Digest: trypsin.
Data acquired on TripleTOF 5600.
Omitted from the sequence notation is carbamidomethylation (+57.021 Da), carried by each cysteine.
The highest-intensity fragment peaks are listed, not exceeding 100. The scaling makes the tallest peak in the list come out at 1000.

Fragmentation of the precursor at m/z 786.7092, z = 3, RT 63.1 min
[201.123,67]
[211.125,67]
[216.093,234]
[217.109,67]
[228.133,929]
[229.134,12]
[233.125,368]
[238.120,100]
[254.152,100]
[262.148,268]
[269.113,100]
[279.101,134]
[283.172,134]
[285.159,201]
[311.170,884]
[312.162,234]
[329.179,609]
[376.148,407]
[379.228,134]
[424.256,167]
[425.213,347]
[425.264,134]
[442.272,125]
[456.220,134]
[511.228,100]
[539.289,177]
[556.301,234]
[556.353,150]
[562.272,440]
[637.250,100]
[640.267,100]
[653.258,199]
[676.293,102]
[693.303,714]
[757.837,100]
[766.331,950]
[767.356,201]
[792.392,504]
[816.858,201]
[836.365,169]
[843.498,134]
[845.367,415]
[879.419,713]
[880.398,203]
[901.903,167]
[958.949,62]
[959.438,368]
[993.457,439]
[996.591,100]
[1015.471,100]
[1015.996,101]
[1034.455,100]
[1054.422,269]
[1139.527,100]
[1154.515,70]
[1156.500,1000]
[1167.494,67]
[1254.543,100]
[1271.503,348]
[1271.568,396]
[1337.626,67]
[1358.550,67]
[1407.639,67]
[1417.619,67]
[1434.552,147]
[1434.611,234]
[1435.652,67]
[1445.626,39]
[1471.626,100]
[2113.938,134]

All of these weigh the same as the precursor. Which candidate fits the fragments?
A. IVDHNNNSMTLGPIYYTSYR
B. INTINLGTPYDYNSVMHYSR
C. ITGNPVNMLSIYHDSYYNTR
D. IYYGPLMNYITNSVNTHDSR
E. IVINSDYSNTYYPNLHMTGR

B; INTINLGTPYDYNSVMHYSR.

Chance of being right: 99%
Ion assignments:
228.133	b2
262.148	y2
311.170	b3-H2O
329.179	b3
376.148	int. PYD
424.256	b4-H2O
425.213	y3
442.272	b4
539.289	b5-NH3
556.301	b5
562.272	y4
653.258	int. PYDYN
676.293	y5-NH3
693.303	y5
757.837	y12-NH3^2+
766.331	y12^2+
792.392	y6
816.858	y13^2+
836.365	y14-H2O^2+
845.367	y14^2+
879.419	y7
901.903	y15^2+
958.949	y16^2+
993.457	y8
1015.471	y17^2+
1156.500	y9
1254.543	y10-NH3
1271.568	y10
1434.611	y11
2113.938	y18-NH3